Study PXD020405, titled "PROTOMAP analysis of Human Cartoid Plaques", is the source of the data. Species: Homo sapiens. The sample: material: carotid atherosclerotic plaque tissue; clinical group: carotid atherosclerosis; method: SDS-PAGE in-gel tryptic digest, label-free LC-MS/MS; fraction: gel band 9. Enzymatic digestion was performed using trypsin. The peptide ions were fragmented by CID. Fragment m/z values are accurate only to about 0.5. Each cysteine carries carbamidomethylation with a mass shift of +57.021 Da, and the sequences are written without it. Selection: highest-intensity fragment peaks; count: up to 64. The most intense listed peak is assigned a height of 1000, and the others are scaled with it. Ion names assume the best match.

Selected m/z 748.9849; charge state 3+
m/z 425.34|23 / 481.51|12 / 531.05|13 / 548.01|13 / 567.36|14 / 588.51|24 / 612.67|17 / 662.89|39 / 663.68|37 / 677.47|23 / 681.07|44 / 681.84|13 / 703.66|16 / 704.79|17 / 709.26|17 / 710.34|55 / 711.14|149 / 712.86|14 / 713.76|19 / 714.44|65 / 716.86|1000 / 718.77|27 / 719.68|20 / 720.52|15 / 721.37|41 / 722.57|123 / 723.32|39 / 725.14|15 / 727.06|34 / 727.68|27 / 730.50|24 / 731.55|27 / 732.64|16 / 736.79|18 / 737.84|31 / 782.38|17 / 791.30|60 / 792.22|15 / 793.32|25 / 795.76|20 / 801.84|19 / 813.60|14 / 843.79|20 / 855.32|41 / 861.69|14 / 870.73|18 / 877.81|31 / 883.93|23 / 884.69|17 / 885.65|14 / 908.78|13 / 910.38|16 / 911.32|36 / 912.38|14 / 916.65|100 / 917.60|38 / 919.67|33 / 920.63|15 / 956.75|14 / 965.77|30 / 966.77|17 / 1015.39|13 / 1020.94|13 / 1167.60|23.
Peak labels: no ion series assigned
Peptide call: no peptide assigned
Neutral mass: 2243.933 Da